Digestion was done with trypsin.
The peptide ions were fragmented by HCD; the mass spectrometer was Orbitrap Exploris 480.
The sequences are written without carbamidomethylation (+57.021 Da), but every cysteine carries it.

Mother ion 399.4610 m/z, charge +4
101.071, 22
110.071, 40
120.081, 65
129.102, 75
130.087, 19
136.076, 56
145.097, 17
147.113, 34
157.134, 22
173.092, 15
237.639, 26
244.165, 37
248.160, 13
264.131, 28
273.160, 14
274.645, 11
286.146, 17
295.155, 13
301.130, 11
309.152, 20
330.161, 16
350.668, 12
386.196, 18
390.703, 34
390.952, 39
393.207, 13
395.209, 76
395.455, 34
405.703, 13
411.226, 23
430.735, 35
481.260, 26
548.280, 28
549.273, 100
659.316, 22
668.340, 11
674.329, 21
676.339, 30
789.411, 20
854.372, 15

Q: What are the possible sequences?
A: KKDFDTAIQHYTK (almost certain)

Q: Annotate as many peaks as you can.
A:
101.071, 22 [immonium Q]
110.071, 40 [immonium H]
120.081, 65 [immonium F]
129.102, 75 [b2++]
130.087, 19 [y1-NH3]
136.076, 56 [immonium Y]
145.097, 17 [internal-TA-CO]
147.113, 34 [y1]
157.134, 22 [unassigned]
173.092, 15 [internal-TA]
237.639, 26 [unassigned]
244.165, 37 [unassigned]
248.160, 13 [y2]
264.131, 28 [unassigned]
273.160, 14 [unassigned]
274.645, 11 [y4++]
286.146, 17 [unassigned]
295.155, 13 [unassigned]
301.130, 11 [internal-HY]
309.152, 20 [b5-NH3++]
330.161, 16 [y5-NH3++]
350.668, 12 [unassigned]
386.196, 18 [unassigned]
390.703, 34 [unassigned]
390.952, 39 [unassigned]
393.207, 13 [y3-H2O]
395.209, 76 [y6++]
395.455, 34 [unassigned]
405.703, 13 [unassigned]
411.226, 23 [y3]
430.735, 35 [y7++]
481.260, 26 [y8++]
548.280, 28 [y4]
549.273, 100 [unassigned]
659.316, 22 [y5-NH3]
668.340, 11 [unassigned]
674.329, 21 [b11++]
676.339, 30 [y5]
789.411, 20 [y6]
854.372, 15 [unassigned]

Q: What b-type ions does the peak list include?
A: b2 and b11.

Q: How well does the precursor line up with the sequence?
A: The theoretical value, m/z 399.4611, yields a relative error of -0.1 ppm.

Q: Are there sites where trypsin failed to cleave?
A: The number of missed sites is 2: after K1 and K2.